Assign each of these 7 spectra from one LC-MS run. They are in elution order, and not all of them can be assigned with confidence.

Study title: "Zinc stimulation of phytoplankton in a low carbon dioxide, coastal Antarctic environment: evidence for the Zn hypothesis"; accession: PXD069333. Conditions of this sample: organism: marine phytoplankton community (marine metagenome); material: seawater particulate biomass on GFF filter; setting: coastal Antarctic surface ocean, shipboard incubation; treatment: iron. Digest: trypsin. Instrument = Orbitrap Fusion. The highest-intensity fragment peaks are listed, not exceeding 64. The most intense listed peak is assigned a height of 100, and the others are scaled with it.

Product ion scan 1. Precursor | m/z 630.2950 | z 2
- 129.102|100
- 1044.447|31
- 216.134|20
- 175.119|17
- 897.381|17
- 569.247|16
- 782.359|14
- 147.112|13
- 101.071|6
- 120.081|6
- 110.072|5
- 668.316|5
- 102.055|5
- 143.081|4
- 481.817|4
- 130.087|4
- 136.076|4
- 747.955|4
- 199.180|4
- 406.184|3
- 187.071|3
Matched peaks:
175.119 y_1 +R
406.184 y_3 +GC(pam)
569.247 y_4 +Y
668.316 y_5 +V
782.359 y_6 +N
897.381 y_7 +D
1044.447 y_8 +F
216.134 b_2 +SK
120.081 immonium F
136.076 immonium Y
Plausible peptides:
1. SKFDNVYGC(pam)R, tentative

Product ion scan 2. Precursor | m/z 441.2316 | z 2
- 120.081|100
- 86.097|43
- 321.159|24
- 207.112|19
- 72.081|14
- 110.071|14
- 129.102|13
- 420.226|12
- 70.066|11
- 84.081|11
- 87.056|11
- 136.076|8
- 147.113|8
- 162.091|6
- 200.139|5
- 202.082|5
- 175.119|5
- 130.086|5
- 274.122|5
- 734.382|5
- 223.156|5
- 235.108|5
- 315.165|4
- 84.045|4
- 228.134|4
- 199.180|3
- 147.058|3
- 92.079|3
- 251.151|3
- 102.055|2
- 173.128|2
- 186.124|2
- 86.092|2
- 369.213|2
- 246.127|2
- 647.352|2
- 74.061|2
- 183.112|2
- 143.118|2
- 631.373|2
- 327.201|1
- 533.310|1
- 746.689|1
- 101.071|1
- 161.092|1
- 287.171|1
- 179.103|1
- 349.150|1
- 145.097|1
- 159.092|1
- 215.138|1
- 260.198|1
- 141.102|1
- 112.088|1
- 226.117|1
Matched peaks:
147.113 y_1 +K
321.159 y_2 +C(pam)
420.226 y_3 +V
533.310 y_4 +L
647.352 y_5 +N
734.382 y_6 +S
235.108 b_2 +FS
349.150 b_3 +N
129.102 y_1-H2O
130.086 y_1-NH3
207.112 a_2
200.139 internal NL-CO
202.082 internal SN
228.134 internal NL
246.127 internal VC(pam)-CO
274.122 internal VC(pam)
315.165 internal SNL
327.201 internal NLV
72.081 immonium V
84.081 immonium K-NH3
86.097 immonium L/I
87.056 immonium N
120.081 immonium F
Plausible peptides:
1. FSNLVC(pam)K, leaning

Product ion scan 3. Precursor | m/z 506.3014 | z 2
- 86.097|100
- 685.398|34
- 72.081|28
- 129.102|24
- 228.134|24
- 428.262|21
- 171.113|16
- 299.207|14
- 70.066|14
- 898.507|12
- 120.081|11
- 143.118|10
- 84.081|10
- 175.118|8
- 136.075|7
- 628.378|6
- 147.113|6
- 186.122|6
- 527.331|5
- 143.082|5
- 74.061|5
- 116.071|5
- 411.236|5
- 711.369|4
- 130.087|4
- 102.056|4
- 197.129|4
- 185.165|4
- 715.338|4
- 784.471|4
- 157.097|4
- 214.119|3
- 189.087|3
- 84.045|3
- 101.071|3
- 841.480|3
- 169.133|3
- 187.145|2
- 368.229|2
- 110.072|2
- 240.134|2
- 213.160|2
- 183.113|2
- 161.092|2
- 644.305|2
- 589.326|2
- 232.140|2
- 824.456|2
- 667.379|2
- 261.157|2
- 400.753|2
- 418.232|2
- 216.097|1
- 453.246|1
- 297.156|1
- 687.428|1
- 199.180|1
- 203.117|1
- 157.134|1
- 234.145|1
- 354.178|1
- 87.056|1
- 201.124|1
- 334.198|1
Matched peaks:
175.118 y_1 +R
232.140 y_2 +G
428.262 y_4 +PV
527.331 y_5 +V
628.378 y_6 +T
685.398 y_7 +G
784.471 y_8 +V
841.480 y_9 +G
898.507 y_10 +G
171.113 b_2 +IG
228.134 b_3 +G
411.236 y_4-NH3
334.198 y_7-H2O^2
824.456 y_9-NH3
143.118 a_2
129.102 internal GV-CO
157.097 internal GV
169.133 internal VP-CO
183.113 internal TV-H2O
197.129 internal VP
201.124 internal TV
214.119 internal GGV
70.066 immonium P
72.081 immonium V
74.061 immonium T
86.097 immonium L/I
Plausible peptides:
1. IGGVGTVPVGR, leaning

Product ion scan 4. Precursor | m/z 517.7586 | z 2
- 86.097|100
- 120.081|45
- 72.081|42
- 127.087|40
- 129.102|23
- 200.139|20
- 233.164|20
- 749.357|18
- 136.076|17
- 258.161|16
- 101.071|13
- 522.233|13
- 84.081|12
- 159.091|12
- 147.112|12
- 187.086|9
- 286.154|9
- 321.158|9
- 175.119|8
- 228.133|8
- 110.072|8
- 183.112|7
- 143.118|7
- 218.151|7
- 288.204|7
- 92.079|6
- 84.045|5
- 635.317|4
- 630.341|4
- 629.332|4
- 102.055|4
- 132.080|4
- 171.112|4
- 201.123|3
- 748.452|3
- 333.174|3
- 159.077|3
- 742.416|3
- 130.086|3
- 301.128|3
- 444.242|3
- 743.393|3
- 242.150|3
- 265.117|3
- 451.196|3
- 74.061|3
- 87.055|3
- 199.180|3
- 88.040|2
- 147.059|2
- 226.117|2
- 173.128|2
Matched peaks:
147.112 y_1 +K
522.233 y_4 +TNC(cam)
635.317 y_5 +L
749.357 y_6 +N
286.154 b_2 +VW
129.102 y_1-H2O
130.086 y_1-NH3
258.161 a_2
200.139 internal NL-CO
228.133 internal NL
301.128 internal WN
72.081 immonium V
74.061 immonium T
84.081 immonium K-NH3
86.097 immonium L/I
87.055 immonium N
159.091 immonium W
Plausible peptides:
1. VWNLTNC(cam)K, tentative
2. VWNLSNC(pam)K, doubtful
More than one sequence is compatible with the scan.

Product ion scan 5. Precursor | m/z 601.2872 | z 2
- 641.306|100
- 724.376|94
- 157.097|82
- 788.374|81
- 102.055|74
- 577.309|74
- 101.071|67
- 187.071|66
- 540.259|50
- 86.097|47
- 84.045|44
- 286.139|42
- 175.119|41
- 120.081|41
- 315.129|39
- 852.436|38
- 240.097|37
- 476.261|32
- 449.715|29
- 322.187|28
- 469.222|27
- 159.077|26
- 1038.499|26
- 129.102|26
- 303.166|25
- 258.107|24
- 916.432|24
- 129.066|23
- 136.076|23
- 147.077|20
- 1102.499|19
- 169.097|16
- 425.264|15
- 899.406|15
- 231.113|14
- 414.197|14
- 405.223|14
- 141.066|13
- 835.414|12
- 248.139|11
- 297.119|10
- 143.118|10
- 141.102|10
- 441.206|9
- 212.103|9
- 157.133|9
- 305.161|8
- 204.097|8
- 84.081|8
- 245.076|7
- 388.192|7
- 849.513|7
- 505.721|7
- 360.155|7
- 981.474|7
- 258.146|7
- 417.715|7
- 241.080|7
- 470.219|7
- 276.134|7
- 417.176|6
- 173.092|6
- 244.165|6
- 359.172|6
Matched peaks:
175.119 y_1 +R
322.187 y_2 +F
469.222 y_3 +M(ox)
540.259 y_4 +A
641.306 y_5 +T
788.374 y_6 +F
916.432 y_7 +Q
1102.499 y_9 +AD
286.139 b_3 +VAD
414.197 b_4 +Q
305.161 y_2-NH3
405.223 y_3-CH4SO
476.261 y_4-CH4SO
577.309 y_5-CH4SO
724.376 y_6-CH4SO
852.436 y_7-CH4SO
899.406 y_7-NH3
449.715 y_7-H2O^2
1038.499 y_9-CH4SO
143.118 a_2
258.146 a_3
315.129 internal ADQ
84.045 immonium Q-NH3
101.071 immonium Q
120.081 immonium F
Plausible peptides:
1. VADQFTAM(ox)FR, leaning

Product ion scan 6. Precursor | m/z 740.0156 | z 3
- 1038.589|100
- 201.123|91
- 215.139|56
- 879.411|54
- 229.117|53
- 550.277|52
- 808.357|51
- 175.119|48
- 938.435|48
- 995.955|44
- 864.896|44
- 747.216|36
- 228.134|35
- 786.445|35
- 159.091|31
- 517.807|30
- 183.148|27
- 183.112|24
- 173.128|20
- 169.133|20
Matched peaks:
175.119 y_1 +R
550.277 y_4 +PFM
879.411 y_7 +NSQ
808.357 y_13^2
864.896 y_14^2 +L
938.435 y_15^2 +F
995.955 y_16^2 +D
228.134 b_3 +GGL
201.123 internal LD-CO
229.117 internal LD
Plausible peptides:
1. GGLDFLKDDENINSQPFMR and a sodium ion in place of a proton (+21.982 Da), position not fixed by the fragments, tentative

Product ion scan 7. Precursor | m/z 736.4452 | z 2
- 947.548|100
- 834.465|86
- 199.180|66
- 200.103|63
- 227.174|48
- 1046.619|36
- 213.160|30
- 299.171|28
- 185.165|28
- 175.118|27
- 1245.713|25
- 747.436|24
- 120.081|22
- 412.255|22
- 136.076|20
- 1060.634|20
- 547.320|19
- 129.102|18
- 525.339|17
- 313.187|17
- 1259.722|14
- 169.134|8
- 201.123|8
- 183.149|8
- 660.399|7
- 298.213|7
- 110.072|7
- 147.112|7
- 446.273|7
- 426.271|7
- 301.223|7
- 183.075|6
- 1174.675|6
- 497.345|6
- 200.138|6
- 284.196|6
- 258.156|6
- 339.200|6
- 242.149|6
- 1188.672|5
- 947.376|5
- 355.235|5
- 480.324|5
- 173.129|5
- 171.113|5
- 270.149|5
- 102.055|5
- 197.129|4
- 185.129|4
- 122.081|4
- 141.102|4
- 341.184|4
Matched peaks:
175.118 y_1 +R
446.273 y_4 +ASL
547.320 y_5 +T
660.399 y_6 +L
747.436 y_7 +S
834.465 y_8 +S
947.548 y_9 +I
1046.619 y_10 +V
1174.675 y_11 +Q
1245.713 y_12 +A
227.174 b_2 +LI
298.213 b_3 +A
426.271 b_4 +Q
525.339 b_5 +V
199.180 a_2
497.345 a_5
173.129 internal IS-CO
185.129 internal IA
185.165 internal VI-CO
200.103 internal AQ
201.123 internal IS
213.160 internal VI
299.171 internal AQV
313.187 internal IAQ
412.255 internal IAQV
Plausible peptides:
1. LIAQVISSLTASLR, fairly confident